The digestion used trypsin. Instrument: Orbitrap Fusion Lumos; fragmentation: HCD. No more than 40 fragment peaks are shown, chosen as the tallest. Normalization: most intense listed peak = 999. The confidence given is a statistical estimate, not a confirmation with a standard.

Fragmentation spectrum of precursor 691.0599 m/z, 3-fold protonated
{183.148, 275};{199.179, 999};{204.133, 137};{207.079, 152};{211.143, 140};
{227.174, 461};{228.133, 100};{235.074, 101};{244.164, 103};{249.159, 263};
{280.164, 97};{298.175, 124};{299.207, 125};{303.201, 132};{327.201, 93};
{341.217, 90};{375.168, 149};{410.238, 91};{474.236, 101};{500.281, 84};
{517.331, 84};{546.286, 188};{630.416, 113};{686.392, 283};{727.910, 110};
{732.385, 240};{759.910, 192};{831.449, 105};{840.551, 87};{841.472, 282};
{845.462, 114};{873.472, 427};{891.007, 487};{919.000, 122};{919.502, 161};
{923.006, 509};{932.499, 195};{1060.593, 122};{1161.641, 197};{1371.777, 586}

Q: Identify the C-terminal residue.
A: K, lysine.

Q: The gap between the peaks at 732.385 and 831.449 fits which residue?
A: Spacing 99.064 -> valine (V), residue mass 99.068.

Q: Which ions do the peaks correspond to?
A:
| m/z | ion |
|---|---|
| 204.13 | y2 |
| 303.20 | y3 |
| 546.29 | y6 |
| 732.39 | y8 |
| 831.45 | y9 |
| 932.50 | y10 |
| 1060.59 | y11 |
| 1161.64 | y12 |
| 1371.78 | y14 |
| 686.39 | y14++ |
| 759.91 | y15++ |
| 873.47 | y18++ |
| 923.01 | y19++ |
| 227.17 | b2 |
| 727.91 | y15-CH4SO++ |
| 841.47 | y18-CH4SO++ |
| 891.01 | y19-CH4SO++ |
| 199.18 | a2 |
| 183.15 | int. PI-CO |
| 211.14 | int. PI |
| 228.13 | int. GGI |
| 327.20 | int. IVGG |
| 375.17 | int. GGIM[+15.9949] |

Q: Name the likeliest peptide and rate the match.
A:
  IIVGGIM[+15.9949]PITKTVSVGGEVGK (0.99)

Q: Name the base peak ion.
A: Assignment for m/z 199.179: a2, i.e. the first 2 residues (II), charge 1+, minus CO.

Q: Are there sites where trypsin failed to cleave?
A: Count: 1. Location: after K11.

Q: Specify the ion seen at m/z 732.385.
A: m/z 732.385 is assigned as y8, that is, the last 8 residues (SVGGEVGK), charge 1+.

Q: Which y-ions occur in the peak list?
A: y2, y3, y6, y8, y9, y10, y11, y12, y14, y15, y18 and y19.